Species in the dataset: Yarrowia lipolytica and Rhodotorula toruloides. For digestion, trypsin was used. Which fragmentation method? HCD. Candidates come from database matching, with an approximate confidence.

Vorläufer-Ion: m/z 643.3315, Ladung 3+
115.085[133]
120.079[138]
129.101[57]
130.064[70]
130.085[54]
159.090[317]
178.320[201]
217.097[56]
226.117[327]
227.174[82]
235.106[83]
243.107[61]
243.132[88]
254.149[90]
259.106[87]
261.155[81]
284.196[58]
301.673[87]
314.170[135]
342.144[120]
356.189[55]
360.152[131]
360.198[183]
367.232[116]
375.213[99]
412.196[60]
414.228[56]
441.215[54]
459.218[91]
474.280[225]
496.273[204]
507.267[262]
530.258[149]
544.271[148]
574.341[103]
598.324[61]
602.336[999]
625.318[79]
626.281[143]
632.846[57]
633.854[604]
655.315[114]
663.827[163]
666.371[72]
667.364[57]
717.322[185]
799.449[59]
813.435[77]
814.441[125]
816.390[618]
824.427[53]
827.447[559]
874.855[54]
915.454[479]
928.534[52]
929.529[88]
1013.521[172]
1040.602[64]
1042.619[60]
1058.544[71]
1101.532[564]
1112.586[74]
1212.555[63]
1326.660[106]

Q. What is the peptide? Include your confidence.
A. RAFVQPQWVVDC[Nethylmaleimide]INK
P(correct): 0.99
Other candidates: none

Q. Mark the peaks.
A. 602.34 (b5), 816.39 (y6), 1101.53 (y8), 827.45 (b7), 915.45 (y7), 226.12 (int. QP), 159.09 (imm W), 507.27 (b8²⁺), 474.28 (b4), 717.32 (y5), 1013.52 (b8), 663.83 (y10²⁺), 120.08 (imm F), 314.17 (int. VVD), 342.14 (int. C[Nethylmaleimide]I), 655.32 (y10-NH3²⁺), 1326.66 (y10), 574.34 (a5), 375.21 (b3), 301.67 (b5²⁺), 261.16 (y2), 1112.59 (b9), 1212.56 (y9-NH3), 412.20 (int. PQW), 799.45 (a7), 129.10 (y1-H2O), 414.23 (b7²⁺), 130.09 (y1-NH3)

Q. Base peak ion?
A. Ion: b5. m/z: 602.336. Corresponds to the first 5 residues (RAFVQ), charge 1+.

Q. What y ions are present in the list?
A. y2, y5, y6, y7, y8 and y10.

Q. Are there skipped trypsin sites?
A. 1 missed: after R1.

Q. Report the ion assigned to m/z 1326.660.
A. The m/z 1326.660 peak is y10, meaning the last 10 residues (PQWVVDCINK), charge 1+.